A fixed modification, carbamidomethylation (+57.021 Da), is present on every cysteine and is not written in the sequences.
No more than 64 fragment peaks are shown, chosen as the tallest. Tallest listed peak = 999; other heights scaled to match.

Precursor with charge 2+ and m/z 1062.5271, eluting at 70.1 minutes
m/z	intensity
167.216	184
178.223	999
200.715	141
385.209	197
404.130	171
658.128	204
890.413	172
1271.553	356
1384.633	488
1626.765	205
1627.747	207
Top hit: AEALIK(+114.04)LSDYDSSEEAIR
Chance of being right: 0.60
Neutral mass: 2123.040 Da
Fragment matches:
167.216	184	n/a
178.223	999	n/a
200.715	141	n/a
385.209	197	b4
404.130	171	n/a
658.128	204	n/a
890.413	172	n/a
1271.553	356	y11
1384.633	488	y12
1626.765	205	y13
1627.747	207	n/a

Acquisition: The sample comes from Homo sapiens. Protease: trypsin. Setup: Orbitrap Fusion Lumos, HCD.